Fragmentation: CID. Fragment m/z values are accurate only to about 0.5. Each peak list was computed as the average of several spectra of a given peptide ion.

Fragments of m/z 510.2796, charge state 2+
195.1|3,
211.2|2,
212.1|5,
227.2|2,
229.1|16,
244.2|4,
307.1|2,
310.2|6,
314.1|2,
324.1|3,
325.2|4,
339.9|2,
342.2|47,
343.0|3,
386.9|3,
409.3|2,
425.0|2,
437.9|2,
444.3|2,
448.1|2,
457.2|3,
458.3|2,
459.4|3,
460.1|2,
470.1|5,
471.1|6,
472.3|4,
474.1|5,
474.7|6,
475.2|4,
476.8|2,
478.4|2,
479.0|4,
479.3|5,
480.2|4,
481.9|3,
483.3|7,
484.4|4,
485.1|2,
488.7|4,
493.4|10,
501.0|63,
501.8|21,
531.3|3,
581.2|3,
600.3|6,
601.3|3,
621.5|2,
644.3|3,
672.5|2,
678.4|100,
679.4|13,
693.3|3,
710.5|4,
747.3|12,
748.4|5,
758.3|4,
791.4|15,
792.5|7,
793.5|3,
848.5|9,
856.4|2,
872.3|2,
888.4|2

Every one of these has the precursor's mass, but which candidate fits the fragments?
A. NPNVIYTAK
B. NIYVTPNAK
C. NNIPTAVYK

C
How many b and y ions match? 3 for A, 1 for B and 10 for C.

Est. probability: 0.99
Explained peaks:
b2-H2O: 211.2
b2-NH3: 212.1
b2: 229.1
y2: 310.2
a3: 314.1
b3-H2O: 324.1
b3-NH3: 325.2
b3: 342.2
y3: 409.3
precursor-H2O(2+): 501.0
y6: 678.4
y6 iso1: 679.4
b7-NH3: 693.3
b7: 710.5
y7: 791.4
y7 iso1: 792.5
b8-NH3: 856.4